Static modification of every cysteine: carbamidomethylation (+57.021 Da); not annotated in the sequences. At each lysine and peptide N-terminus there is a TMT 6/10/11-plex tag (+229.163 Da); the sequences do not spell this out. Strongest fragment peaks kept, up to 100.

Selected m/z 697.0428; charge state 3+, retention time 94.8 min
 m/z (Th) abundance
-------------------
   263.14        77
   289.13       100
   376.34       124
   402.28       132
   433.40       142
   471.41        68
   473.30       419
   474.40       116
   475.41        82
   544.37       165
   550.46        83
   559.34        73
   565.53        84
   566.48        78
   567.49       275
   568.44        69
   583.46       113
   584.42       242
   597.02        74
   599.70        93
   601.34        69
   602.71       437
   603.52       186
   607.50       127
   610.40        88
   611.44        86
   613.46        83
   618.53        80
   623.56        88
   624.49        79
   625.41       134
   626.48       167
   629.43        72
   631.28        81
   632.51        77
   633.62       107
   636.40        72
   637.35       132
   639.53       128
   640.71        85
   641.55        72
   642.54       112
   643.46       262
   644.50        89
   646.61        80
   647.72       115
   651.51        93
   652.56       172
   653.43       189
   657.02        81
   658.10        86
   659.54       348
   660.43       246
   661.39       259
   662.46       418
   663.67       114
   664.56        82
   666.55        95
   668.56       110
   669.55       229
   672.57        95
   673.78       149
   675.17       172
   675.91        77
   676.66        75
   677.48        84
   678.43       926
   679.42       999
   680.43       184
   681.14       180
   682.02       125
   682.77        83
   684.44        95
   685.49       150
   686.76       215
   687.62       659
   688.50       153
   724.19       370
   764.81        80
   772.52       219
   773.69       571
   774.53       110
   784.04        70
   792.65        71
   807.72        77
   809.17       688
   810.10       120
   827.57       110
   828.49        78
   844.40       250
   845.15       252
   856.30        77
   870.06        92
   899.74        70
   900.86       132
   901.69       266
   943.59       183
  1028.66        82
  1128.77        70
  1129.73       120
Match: TLQTEMEAALEVAALNR 90%
Modifications: only the fixed ones | Theoretical neutral mass: 2088.1088 Da | Explained intensity: 27% | Bond coverage: 8 of 16 | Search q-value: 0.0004 | Measured neutral mass: 2088.107 Da | Order taken from the database: T1-A8, N16-R17
Fragment matches: 289.13: y2 | 402.28: y3 | 473.30: y4 | 474.40: y4 iso1 | 544.37: y5 | 567.49: b8^2 | 602.71: b9^2 | 625.41: y6-18 | 643.46: y6 | 659.54: b10^2 | 724.19: b11^2 | 772.52: y7 | 773.69: b12^2 | 809.17: b13^2 | 844.40: b14^2

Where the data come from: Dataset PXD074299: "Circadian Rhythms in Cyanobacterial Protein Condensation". In terms of species, the sample is from Synechococcus elongatus PCC 7942 = FACHB-805. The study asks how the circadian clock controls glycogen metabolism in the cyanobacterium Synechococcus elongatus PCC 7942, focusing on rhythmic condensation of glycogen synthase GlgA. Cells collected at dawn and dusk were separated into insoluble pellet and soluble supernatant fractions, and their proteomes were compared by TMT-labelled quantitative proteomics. Sample details: strain: PCC 7942; time: dawn; extract: soluble supernatant fraction. Peptides were generated by digestion with trypsin. Instrument: Orbitrap Fusion Lumos; fragmentation: CID. Fragment tolerance: 0.5 m/z.